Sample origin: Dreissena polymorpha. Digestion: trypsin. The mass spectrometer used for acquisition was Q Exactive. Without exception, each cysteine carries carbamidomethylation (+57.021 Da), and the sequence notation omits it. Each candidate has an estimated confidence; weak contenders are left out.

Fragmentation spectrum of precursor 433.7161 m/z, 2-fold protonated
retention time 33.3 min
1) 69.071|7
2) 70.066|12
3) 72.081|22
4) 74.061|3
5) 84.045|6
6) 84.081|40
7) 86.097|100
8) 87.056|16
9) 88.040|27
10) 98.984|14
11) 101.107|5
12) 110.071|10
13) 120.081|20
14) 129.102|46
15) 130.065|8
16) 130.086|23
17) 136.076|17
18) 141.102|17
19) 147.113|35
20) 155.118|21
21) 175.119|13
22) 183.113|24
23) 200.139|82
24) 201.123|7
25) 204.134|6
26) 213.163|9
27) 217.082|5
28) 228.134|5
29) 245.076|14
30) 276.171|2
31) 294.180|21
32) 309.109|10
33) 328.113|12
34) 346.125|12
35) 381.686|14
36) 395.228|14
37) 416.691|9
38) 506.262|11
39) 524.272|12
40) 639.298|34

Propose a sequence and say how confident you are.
{"NIDETFK": "99%"}

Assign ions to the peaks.
- 74.061: immonium T
- 84.045: immonium E-H2O
- 84.081: immonium K-NH3
- 86.097: immonium L/I
- 87.056: a1
- 88.040: immonium D
- 101.107: immonium K
- 120.081: immonium F
- 129.102: y1-H2O
- 130.086: y1-NH3
- 147.113: y1
- 200.139: a2
- 217.082: int(DE-CO)
- 228.134: b2
- 245.076: int(DE)
- 276.171: y2-H2O
- 294.180: y2
- 328.113: int(DET-H2O)
- 346.125: int(DET)
- 395.228: y3
- 506.262: y4-H2O
- 524.272: y4
- 639.298: y5

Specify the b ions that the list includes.
b2.